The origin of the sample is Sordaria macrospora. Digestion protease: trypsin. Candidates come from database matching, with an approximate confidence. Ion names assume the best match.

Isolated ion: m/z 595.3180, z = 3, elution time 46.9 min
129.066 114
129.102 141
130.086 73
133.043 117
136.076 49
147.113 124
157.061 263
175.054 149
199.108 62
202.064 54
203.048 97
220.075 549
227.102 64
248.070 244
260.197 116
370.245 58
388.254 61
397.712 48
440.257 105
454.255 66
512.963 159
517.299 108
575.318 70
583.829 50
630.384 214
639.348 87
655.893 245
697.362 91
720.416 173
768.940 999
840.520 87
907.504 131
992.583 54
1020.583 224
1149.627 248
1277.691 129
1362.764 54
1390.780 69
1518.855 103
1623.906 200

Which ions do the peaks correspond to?
y1 +K = 147.113, y2 +L = 260.197, y3 +Q = 388.254, y4 +E = 517.299, y5 +I = 630.384, y7 +PI = 840.520, y11^2 = 655.893, y12^2 +E = 720.416, y13^2 +P = 768.940, y13^3 = 512.963, y14 +S = 1623.906, b2 +C[Carbamidomethyl]S = 248.070, y1-H2O = 129.102, y1-NH3 = 130.086, y3-H2O = 370.245, y13-H2O = 1518.855, a1 = 133.043, a2 = 220.075, internal-PE-CO = 199.108, internal-PE = 227.102, internal-PESIRN = 697.362

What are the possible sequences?
C[Carbamidomethyl]SPESIRNPIIEQLK
P(correct): 99%